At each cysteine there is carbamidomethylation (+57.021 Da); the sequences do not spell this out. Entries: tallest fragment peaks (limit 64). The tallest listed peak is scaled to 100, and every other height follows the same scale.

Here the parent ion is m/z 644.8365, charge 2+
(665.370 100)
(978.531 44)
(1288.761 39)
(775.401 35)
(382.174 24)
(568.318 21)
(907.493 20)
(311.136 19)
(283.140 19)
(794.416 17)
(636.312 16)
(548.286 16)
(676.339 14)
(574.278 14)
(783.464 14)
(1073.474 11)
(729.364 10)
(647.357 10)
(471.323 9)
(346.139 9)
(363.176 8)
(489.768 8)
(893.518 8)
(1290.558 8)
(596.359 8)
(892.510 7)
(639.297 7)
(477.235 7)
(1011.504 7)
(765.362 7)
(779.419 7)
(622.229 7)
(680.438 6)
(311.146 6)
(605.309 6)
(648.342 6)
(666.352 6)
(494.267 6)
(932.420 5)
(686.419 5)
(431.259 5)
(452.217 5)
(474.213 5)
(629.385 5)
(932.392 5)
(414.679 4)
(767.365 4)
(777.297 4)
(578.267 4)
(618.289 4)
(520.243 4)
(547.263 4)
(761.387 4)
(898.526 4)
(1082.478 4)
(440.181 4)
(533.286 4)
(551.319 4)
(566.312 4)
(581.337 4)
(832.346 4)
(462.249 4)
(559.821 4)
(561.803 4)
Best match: FYALEPHQVGK
Confidence: 99%
Modified residues: none | Chemical formula: C61H89N15O16 | Calculated mass: 1287.6612 Da | Error: -2.1 ppm | Bonds covered: 6 of 10 | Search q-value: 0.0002 | Stretches of unproven order: F1-Y2, Q8-K11
Annotated peaks: y4 (431.26); y5 (568.32); y6 (665.37); y7 (794.42); y8 (907.49); y9 (978.53); y9²⁺ (489.77); b2 (311.14); b3 (382.17); y6-NH3 (648.34); a2 (283.14); int(PHQ) (363.18); int(YALE) (477.24)

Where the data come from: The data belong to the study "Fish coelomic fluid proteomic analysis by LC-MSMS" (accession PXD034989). Proteolysis was carried out with trypsin. Instrument: timsTOF Pro.